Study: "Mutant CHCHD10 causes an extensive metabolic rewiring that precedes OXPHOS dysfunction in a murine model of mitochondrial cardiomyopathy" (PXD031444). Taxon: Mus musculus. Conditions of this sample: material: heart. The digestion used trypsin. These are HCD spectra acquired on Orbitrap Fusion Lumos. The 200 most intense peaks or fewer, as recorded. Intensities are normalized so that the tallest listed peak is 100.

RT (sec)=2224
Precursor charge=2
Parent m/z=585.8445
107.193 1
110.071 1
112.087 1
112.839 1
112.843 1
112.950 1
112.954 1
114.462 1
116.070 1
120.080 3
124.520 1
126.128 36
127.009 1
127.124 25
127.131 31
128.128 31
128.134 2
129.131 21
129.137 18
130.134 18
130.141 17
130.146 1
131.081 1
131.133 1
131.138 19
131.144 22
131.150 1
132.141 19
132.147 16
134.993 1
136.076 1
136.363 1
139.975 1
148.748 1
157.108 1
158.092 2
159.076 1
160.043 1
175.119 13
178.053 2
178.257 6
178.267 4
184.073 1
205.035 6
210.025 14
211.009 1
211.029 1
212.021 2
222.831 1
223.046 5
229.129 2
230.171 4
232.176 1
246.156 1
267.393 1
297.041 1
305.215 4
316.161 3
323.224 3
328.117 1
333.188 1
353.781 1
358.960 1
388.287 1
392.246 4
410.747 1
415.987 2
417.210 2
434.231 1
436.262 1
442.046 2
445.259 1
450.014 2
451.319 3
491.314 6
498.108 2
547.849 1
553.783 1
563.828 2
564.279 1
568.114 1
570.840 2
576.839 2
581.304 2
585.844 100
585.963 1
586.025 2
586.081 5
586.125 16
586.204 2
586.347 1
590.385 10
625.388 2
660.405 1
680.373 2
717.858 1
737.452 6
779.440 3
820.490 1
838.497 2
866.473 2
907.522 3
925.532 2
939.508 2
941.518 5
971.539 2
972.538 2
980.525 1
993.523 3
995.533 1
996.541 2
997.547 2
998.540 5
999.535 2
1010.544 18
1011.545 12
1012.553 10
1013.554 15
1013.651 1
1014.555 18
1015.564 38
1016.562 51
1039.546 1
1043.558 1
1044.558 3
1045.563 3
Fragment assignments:
p^2 585.844
reporter 126.128
reporter 127.131
reporter 128.128
reporter 127.124
reporter 131.144
reporter 129.131
reporter 131.138
reporter 132.141
reporter 130.134
reporter 129.137
reporter 130.141
reporter 132.147
y1 175.119
b3 590.385
b4 737.452
b2 491.314
b1 392.246
cleaved tag 305.215
imm F 120.080
y3-17 316.161
b6-18 907.522
y7 779.440
b5 838.497
y5 581.304
y2-17 229.129
b6 925.532
y6 680.373
reporter 128.134
p-18^2 576.839
y4-17 417.210
y1-17 158.092
imm R-17 112.087
y2 246.156
reporter 131.133
y4 434.231
y5-17 564.279
b5-18 820.490
y3 333.188
y1-18 157.108
reporter 130.146
reporter 131.150
Candidate: (tmtpro)-SVVFTSAR [99%]
PTMs: a TMTpro tag on the N-terminus
Molecular formula: C46[13C]7H88N12[15N]2O15
Intensity explained: 58%
Bond coverage: 7 of 7
Source protein: Carbonic anhydrase 14 (Ca14, Q9WVT6)
Location: 325-332